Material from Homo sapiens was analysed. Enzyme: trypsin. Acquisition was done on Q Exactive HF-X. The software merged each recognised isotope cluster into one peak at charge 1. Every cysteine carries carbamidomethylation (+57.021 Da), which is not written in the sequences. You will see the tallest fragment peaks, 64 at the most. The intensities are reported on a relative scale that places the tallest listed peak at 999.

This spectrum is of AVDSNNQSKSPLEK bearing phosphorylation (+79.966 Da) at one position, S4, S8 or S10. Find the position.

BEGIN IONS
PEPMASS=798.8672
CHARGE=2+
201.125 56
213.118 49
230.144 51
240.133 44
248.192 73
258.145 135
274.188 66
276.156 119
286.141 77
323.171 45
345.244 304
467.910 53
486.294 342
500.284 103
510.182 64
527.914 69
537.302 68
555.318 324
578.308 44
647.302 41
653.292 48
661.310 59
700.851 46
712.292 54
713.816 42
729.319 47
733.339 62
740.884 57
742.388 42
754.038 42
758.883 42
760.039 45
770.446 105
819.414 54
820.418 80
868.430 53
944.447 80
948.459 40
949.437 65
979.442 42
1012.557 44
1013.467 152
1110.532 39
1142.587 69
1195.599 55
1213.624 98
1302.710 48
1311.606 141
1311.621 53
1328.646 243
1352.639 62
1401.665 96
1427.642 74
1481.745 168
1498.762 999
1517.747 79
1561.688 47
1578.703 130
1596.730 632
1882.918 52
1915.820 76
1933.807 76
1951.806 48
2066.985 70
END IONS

S10 is the site: AVDSNNQSKS(ph)PLEK. The ions y5+ at 653.292 and b9+ at 944.447 fit S10 and not S8. Ion(s) y5+ at 653.292, y7+ at 868.430 and b9+ at 944.447: match for S10, no match for S4.

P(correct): 0.99
Ions assigned: 258.145 = a3+; 276.156 = y2+; 286.141 = b3+; 486.294 = y4+; 555.318 = y5-H3PO4+; 647.302 = y11-H2O++; 653.292 = y5+; 712.292 = b7-NH3+; 713.816 = y12++; 729.319 = b7+; 770.446 = y7-H3PO4+; 868.430 = y7+; 944.447 = b9+; 1012.557 = y9-H3PO4+; 1013.467 = b10-H3PO4+; 1110.532 = y9+; 1213.624 = y11-H3PO4+; 1311.606 = y11+; 1328.646 = y12-H3PO4+; 1352.639 = b13-H3PO4+; 1596.730 = prec+